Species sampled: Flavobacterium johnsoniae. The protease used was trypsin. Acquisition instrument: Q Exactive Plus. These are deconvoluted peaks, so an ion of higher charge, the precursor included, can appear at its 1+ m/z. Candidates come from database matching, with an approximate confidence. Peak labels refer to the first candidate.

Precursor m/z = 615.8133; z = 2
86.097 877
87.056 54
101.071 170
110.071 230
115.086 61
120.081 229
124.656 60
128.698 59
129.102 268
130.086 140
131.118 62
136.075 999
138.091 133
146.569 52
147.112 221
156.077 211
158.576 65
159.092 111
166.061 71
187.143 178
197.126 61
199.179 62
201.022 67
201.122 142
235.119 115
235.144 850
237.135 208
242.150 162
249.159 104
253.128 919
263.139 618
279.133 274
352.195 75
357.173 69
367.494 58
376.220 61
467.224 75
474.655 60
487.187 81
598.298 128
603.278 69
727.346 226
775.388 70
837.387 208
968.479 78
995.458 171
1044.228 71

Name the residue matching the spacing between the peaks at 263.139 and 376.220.
The distance between the peaks is 113.081, which fits the residue mass of leucine or isoleucine (L/I), 113.084.

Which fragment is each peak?
imm. Y at 136.075; y2 at 253.128; imm. L/I at 86.097; a2 at 235.144; b2 at 263.139; imm. H at 110.071; y6 at 727.346; y1 at 156.077; y7-H2O at 837.387; imm. Q at 101.071; internal-LQ at 242.150; y5 at 598.298; y2-H2O at 235.119; y8 at 968.479; y3 at 352.195; internal-QEV at 357.173; internal-VP at 197.126; b3 at 376.220

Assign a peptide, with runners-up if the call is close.
VYLQEVM[+15.9949]VPH 0.99

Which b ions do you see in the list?
b2 and b3.

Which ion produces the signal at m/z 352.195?
The peak at m/z 352.195 belongs to y3, i.e. the last 3 residues (VPH), charge 1+.

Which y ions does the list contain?
y1, y2, y3, y5, y6 and y8.